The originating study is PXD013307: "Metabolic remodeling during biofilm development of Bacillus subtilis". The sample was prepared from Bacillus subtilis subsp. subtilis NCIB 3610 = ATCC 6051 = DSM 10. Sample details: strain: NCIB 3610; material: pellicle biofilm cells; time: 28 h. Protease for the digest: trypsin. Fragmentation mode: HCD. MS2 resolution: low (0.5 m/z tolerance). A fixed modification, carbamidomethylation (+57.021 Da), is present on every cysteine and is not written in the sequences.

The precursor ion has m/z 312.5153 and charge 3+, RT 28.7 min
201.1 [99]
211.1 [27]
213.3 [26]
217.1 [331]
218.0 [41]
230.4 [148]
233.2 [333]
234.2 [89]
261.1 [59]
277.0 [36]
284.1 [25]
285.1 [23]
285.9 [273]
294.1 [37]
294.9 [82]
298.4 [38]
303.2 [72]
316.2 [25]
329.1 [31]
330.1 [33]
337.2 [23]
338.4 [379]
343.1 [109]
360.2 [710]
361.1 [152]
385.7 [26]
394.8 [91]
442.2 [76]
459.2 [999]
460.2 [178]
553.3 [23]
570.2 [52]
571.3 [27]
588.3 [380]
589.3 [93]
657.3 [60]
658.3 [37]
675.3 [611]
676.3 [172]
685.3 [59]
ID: M(ox)LSEKALK, 90%
Modified residues: oxidation on M1 | Theoretical neutral mass: 934.5158 Da | Error: +8.9 ppm | Explained intensity: 54% | Cleavages seen: 5 of 7 | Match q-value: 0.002 | Protein: Cytosine-specific methyltransferase (P5633_11805, A0AAX3RF66) | Position in protein: 10-17 | Taxon: Bacillus subtilis | Measured neutral mass: 934.524 Da | Order not fixed by the main ion series: A6-K8
Labelled peaks: y4 459.2, y6 675.3, y5 588.3, y6²⁺ or b6²⁺ 338.4, y4 iso1 460.2, y4²⁺ or b4-H2O²⁺ 230.4, y5 iso1 589.3, y7²⁺ 394.8, y5²⁺ 294.9, y4-NH3 442.2, b5²⁺ 303.2, y6-H2O 657.3, b2 261.1, y5-H2O 570.2